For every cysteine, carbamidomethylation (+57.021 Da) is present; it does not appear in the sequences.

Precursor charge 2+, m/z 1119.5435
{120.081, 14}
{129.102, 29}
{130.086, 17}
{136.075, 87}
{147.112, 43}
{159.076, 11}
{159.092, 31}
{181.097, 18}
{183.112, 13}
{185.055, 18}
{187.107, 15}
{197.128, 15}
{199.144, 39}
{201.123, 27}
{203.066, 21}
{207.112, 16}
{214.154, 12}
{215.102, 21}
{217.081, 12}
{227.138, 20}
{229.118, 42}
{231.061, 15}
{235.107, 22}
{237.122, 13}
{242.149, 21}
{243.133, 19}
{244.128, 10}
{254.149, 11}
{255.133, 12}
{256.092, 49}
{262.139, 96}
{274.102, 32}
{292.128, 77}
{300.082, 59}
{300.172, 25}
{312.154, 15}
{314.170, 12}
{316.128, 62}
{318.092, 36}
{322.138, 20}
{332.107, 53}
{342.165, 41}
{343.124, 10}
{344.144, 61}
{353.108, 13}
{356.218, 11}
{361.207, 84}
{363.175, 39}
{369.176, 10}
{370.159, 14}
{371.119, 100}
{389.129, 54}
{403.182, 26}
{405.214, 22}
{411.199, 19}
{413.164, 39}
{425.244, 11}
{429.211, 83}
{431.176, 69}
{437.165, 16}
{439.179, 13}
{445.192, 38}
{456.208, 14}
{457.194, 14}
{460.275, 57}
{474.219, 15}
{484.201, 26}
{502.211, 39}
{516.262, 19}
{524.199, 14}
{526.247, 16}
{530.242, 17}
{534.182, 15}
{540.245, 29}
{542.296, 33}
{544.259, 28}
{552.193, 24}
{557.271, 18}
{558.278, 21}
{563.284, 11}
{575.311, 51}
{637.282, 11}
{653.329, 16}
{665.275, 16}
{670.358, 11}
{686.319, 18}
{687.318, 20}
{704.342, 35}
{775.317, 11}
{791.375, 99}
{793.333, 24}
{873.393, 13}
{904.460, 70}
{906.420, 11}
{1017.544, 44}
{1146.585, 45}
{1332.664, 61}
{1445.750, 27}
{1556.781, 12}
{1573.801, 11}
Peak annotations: y7 (791.375); y2 (262.139); Y immonium (136.075); y3 (361.207); internal-LWE (429.211); internal-YQ (292.128); y8 (904.460); b4 (431.176); internal-WE (316.128); b3 (344.144); y11 (1332.664); internal-DDS-H2O (300.082); y4 (460.275); internal-DDSA (389.129); internal-SED (332.107); internal-DSA-H2O (256.092); y10 (1146.585); y9 (1017.544); y1 (147.112); b2 (229.118); internal-VV (199.144); b4-H2O (413.164); b5 (502.211); internal-LSED (445.192); internal-DDS (318.092); y6 (704.342); internal-LWEI (542.296); internal-DSA (274.102); W immonium (159.092); y1-H2O (129.102); a2 (201.123); y12 (1445.750); a4 (403.182); b5-H2O (484.201); internal-LW (300.172); b7 (793.333); internal-YQL (405.214); internal-AY (235.107); y5-NH3 (558.278); internal-DV (215.102); internal-DS (203.066); internal-QL (242.149); y6-NH3 (687.318); internal-SAY (322.138); internal-EI (243.133); internal-LWE-H2O (411.199); internal-QLWE (557.271); internal-DS-H2O (185.055); y1-NH3 (130.086); internal-AY-CO (207.112); internal-DSAY (437.165); b6 (665.275); internal-DV-CO (187.107); a5 (474.219); internal-DD (231.061); y13-NH3 (1556.781); internal-QL-CO (214.154); internal-DVV (314.170); internal-SE (217.081); b7-H2O (775.317); b8 (906.420); a6 (637.282); internal-SA (159.076); internal-EIL (356.218); y13 (1573.801); y2-H2O (244.128)
Match: LDDSAYQLWEILSEDVVDK
P(correct): 99%
Modified residues: none
Elemental formula: C100H152N22O36
Monoisotopic mass: 2237.0740 Da
Bond coverage: 16 of 18
Source protein: Flagellar motor switch protein FliN (fliY, F7ITY1)
Organism: Treponema denticola
Observed mass: 2237.072 Da
Stretches of unproven order: L1-D2, E14-D15

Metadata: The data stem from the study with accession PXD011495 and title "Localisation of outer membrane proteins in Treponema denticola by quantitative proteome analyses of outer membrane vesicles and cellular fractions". Source species: Treponema denticola ATCC 35405. Proteins were digested with trypsin. Spectra from Q Exactive.